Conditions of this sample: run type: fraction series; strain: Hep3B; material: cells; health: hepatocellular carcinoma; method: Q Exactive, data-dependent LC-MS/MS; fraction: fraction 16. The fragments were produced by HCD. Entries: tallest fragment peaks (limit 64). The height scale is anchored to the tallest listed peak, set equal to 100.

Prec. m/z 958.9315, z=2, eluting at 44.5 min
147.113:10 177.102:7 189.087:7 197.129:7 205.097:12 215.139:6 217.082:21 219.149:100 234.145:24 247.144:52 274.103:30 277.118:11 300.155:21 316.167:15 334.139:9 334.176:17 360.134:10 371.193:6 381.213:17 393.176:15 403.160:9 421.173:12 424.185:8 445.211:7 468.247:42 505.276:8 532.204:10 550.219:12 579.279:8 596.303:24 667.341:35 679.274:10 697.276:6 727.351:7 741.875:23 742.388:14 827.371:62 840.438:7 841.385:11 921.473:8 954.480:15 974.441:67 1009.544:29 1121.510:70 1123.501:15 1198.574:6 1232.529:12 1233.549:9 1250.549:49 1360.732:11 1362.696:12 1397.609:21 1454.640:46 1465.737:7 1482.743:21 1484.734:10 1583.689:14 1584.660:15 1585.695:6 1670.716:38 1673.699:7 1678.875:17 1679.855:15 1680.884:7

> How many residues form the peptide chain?
16 residues long.

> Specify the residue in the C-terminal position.
Lysine (K).

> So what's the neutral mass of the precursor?
1915.848 Da, found by subtracting 1.00728 from the m/z and multiplying the difference by 2.

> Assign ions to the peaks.
  147.113 y1
  177.102 internal-GF-CO
  189.087 internal-SE-CO
  205.097 internal-GF
  217.082 internal-SE
  219.149 a2
  234.145 y2
  247.144 b2
  274.103 internal-SEG
  277.118 internal-FE
  316.167 b3-H2O
  334.139 internal-EGF
  334.176 b3
  360.134 internal-C[Carbamidomethyl]AQ
  381.213 y3
  421.173 internal-SEGF
  424.185 internal-FEF
  445.211 b4-H2O
  468.247 y4
  579.279 y5-NH3
  596.303 y5
  667.341 y6
  827.371 y7
  974.441 y8
  1121.510 y9
  1250.549 y10
  1397.609 y11
  1454.640 y12
  1583.689 y13
  1670.716 y14

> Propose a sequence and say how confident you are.
FVSEGFEFFC[Carbamidomethyl]AQSFSK (prob. 0.99)

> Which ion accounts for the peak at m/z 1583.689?
mz=1583.689; ion=y13; description=the last 13 residues (EGFEFFCAQSFSK), charge 1+

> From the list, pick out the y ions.
y1, y2, y3, y4, y5, y6, y7, y8, y9, y10, y11, y12, y13 and y14.

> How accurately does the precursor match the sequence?
A theoretical m/z of 958.9298 puts the error at +1.8 ppm.

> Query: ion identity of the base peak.
m/z 219.149 is identified as a2, representing the first 2 residues (FV), charge 1+, minus CO.